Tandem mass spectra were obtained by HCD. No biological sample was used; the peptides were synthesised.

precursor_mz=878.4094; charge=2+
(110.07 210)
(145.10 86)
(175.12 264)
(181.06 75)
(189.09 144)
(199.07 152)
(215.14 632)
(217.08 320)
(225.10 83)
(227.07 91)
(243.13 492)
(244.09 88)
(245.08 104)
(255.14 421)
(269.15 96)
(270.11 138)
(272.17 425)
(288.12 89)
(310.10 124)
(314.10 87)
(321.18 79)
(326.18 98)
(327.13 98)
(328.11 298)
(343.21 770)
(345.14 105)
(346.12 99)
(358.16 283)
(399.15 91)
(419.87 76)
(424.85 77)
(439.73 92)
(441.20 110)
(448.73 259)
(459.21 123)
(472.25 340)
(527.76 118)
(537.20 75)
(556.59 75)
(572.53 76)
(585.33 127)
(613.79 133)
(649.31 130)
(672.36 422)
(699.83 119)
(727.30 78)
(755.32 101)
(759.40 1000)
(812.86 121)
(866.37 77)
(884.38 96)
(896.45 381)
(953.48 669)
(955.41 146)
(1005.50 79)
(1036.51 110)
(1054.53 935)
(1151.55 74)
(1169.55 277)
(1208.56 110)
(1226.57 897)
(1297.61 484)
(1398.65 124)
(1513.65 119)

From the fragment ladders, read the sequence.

The precursor's neutral mass is 1754.804 Da, given m/z 878.4094 and charge 2+.

y ladder, read from the C-terminal end, beginning with water plus a proton (19.018):
y1 175.12: +156.10 = R
y2 272.17: +97.05 = P
y3 343.21: +71.04 = A
y4 472.25: +129.04 = E
y5 585.33: +113.08 = L/I
y6 672.36: +87.03 = S
y7 759.40: +87.04 = S
y8 896.45: +137.05 = H
y9 953.48: +57.03 = G
y10 1054.53: +101.05 = T
y11 1169.55: +115.02 = D
y12 1226.57: +57.02 = G
y13 1297.61: +71.04 = A
y14 1398.65: +101.04 = T
Step from the last y ion to MH+: 357.16 = residues not identified by this step

b ions, from the N-terminus, starting at a proton (1.007):
b2 243.13: +242.12 = possibly E + L/I, or K + N (order not shown)
b3 358.16: +115.03 = D
b4 459.21: +101.05 = T

What the steps support is {242.12}DTAGDTGHSSLEAPR; they leave the rest open. L = Leu or Ile.

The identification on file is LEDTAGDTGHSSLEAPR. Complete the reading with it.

LE weighs 242.127, for the gap of 242.12.
Its calculated mass is 1754.807 Da, and the precursor gives 1754.804.

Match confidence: 99%
Marked peaks: 175.12 (y1), 272.17 (y2), 343.21 (y3), 472.25 (y4), 585.33 (y5), 672.36 (y6), 759.40 (y7), 896.45 (y8), 448.73 (y8^2), 953.48 (y9), 1054.53 (y10), 527.76 (y10^2), 1169.55 (y11), 1226.57 (y12), 613.79 (y12^2), 1297.61 (y13), 649.31 (y13^2), 1398.65 (y14), 699.83 (y14^2), 243.13 (b2), 358.16 (b3), 459.21 (b4), 255.14 (y2-NH3), 326.18 (y3-NH3), 439.73 (y8-H2O^2), 1036.51 (y10-H2O), 1208.56 (y12-H2O), 812.86 (y16-H2O^2), 441.20 (b4-H2O), 215.14 (a2), 189.09 (int DT-CO), 199.07 (int DT-H2O), 217.08 (int DT), 225.10 (int HS), 227.07 (int ED-H2O), 245.08 (int ED), 270.11 (int DTA-H2O), 288.12 (int DTA), 328.11 (int EDT-H2O), 345.14 (int DTAG), 346.12 (int EDT), 110.07 (imm H)